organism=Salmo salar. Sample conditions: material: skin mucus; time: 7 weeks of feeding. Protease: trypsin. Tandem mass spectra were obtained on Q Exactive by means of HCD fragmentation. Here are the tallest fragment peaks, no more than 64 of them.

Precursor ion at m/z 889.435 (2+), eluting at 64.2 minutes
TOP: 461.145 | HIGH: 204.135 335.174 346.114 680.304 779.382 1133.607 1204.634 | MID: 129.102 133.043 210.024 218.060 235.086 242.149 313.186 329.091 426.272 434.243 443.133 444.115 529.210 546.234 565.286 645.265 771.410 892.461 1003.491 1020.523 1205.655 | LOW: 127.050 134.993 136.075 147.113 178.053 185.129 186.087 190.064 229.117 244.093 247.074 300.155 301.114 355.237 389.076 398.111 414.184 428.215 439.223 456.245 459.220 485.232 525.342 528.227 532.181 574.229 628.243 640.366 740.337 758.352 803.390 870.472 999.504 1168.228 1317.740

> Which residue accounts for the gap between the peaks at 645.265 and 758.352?
That is a gap of 113.087, so it matches leucine or isoleucine (L/I) (residue mass 113.084).

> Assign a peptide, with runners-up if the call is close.
C[Carbamidomethyl]GQDIALQIVDMVMGK - near certain

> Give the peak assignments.
147.113  y1
204.135  y2
335.174  y3
434.243  y4
565.286  y5
680.304  y6
779.382  y7
892.461  y8
1020.523  y9
1133.607  y10
1204.634  y11
1317.740  y12
218.060  b2
346.114  b3
461.145  b4
574.229  b5
645.265  b6
758.352  b7
999.504  b9
129.102  y1-H2O
1003.491  y9-NH3
329.091  b3-NH3
443.133  b4-H2O
444.115  b4-NH3
628.243  b6-NH3
740.337  b7-H2O
133.043  a1
190.064  a2
546.234  a5
185.129  int IA
186.087  int GQ
229.117  int DI
242.149  int LQ
244.093  int QD
247.074  int DM
300.155  int DIA
301.114  int GQD
313.186  int ALQ
355.237  int LQI
426.272  int IALQ
428.215  int QDIA
456.245  int QIVD

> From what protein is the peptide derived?
D-3-phosphoglycerate dehydrogenase (LOC106581777, A0A1S3NWB8), residues 295 to 310 (shared; other genes: 1).

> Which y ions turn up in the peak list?
y1, y2, y3, y4, y5, y6, y7, y8, y9, y10, y11 and y12.

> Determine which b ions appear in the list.
b2, b3, b4, b5, b6, b7 and b9.